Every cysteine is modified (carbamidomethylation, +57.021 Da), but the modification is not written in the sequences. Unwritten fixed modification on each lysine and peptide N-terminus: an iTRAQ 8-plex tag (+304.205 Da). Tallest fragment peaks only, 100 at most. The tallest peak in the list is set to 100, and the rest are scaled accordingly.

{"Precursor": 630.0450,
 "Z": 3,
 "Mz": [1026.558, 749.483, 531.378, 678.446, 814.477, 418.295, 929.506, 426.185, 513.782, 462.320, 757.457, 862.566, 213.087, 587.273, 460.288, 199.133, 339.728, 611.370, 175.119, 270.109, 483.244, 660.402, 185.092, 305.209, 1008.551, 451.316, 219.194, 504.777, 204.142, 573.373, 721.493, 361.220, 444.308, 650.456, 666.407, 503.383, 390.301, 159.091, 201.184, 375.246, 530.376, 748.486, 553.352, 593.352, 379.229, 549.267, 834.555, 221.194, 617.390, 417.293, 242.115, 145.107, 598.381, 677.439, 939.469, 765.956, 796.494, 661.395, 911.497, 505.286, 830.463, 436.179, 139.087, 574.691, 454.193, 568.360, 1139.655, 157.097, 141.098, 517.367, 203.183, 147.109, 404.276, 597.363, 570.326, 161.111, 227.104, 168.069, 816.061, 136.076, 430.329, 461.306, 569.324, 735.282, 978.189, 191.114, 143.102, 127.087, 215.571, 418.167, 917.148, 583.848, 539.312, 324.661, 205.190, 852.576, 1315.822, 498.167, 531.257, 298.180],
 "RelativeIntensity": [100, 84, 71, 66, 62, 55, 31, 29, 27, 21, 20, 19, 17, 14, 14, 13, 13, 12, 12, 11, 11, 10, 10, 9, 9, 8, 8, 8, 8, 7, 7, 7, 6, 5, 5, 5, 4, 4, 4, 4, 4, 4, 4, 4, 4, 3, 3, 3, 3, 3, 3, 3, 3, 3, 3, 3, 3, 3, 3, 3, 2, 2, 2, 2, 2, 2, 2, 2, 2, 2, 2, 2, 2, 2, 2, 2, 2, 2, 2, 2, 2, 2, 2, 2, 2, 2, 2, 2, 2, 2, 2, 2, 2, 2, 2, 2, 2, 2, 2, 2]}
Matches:
1. LIFALPDGPSIVSVR, 99%
Chemical formula: C81[13C]7H146N21[15N]O23 | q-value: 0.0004 | From protein: HTH La-type RNA-binding domain-containing protein (PTTT1_LOCUS23509, A0A8J9TMA5) | Residues: 269-283 | Order taken from the database: S13-V14
Peak assignments:
1026.558 → y10
749.483 → b4
531.378 → b2
678.446 → b3
814.477 → y8
418.295 → b1
929.506 → y9
513.782 → y10^2
757.457 → y7
862.566 → b5
213.087 → int. PD
460.288 → y4
175.119 → y1
270.109 → int. PDG
660.402 → y6
185.092 → int. PS
1008.551 → y10-18
504.777 → y10-18^2
573.373 → y5
721.493 → a4
361.220 → y3
650.456 → a3
503.383 → a2
390.301 → a1
379.229 → y7^2
242.115 → int. GPS
911.497 → y9-18
454.193 → int. PDGPS
1139.655 → y11
157.097 → int. PS-28
570.326 → y11^2

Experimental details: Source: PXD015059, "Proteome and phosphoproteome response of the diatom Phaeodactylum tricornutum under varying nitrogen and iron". Organism(s): Phaeodactylum tricornutum. Recorded for this sample: material: cells. The digesting enzyme was trypsin. The spectra were recorded on LTQ Orbitrap Velos.